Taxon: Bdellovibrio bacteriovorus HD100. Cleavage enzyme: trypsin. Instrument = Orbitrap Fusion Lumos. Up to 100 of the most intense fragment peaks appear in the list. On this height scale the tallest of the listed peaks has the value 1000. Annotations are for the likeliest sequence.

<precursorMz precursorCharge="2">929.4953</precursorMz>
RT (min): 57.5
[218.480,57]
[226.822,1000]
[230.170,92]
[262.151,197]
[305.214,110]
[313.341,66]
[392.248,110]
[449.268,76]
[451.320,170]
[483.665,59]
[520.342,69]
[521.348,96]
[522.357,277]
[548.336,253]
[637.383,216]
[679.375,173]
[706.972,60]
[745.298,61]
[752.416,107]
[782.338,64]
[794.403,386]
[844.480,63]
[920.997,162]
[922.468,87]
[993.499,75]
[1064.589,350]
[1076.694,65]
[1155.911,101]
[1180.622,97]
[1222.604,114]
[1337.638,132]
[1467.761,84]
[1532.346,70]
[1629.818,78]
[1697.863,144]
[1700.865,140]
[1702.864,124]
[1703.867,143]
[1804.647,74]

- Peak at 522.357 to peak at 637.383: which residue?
  The distance between the peaks is 115.026, which fits the residue mass of aspartate (D), 115.027.

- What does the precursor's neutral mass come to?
  1856.976 Da, i.e. (m/z − 1.00728) × 2.

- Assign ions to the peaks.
  451.32 (y(1)), 522.36 (y(2)), 637.38 (y(3)), 752.42 (y(4)), 1064.59 (y(8)), 392.25 (b(1)), 449.27 (b(2)), 548.34 (b(3)), 679.38 (b(4)), 794.40 (b(5)), 922.47 (b(7)), 993.50 (b(8)), 520.34 (a(3)), 305.21 (cleaved tag)

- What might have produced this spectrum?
  (tmtpro)-SGVMDGAALDDAK(tmtpro)
Conf.: almost certain

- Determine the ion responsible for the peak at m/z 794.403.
  The annotation at m/z 794.403 is b(5), which stands for the first 5 residues (SGVMD), charge 1+.

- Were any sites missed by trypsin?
  It has none.

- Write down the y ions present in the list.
  y1, y2, y3, y4 and y8.

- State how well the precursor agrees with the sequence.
  Calculation gives m/z 929.4972, hence an error of -2.1 ppm.